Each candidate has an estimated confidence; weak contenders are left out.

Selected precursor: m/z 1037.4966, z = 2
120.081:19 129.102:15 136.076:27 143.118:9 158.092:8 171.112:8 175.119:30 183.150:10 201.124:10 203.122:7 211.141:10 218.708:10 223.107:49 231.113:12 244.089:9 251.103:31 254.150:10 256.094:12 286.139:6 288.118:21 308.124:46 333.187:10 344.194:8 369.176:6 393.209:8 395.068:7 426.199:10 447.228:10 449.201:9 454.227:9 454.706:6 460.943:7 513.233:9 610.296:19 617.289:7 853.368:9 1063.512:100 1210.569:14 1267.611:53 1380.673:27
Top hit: SYGLDGTLGFPINEYNSAR
Posterior probability: 0.99
Formula: C92H136N24O31 | Monoisotopic mass: 2072.9803 Da | Share of listed intensity explained: 73% | Bonds covered: 11 of 18 | Species: Proteus mirabilis | Measured neutral mass: 2072.979 Da | Stretches of unproven order: S1-Y2, L4-T7, P11-I12, N13-E14, S17-A18
Peaks accounted for:
ion	m/z
immonium F	120.081
immonium Y	136.076
internal GL-CO	143.118
y1-NH3	158.092
internal GL	171.112
y1	175.119
a2	223.107
b2	251.103
internal GLD	286.139
b3	308.124
y3	333.187
y4	447.228
internal YGLD	449.201
internal PINE	454.227
y5	610.296
internal PINEY	617.289
y7	853.368
y9	1063.512
y10	1210.569
y11	1267.611
y12	1380.673

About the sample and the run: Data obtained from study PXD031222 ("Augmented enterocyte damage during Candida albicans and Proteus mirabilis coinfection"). Organisms in this study: Candida albicans and Proteus mirabilis HI4320. Recorded for this sample: strain: HI4320; medium: KBM cell culture medium; treatment: none (unconditioned medium); time: 5 h. Enzyme used for proteolysis: trypsin. Mass spectrometer: Q Exactive HF.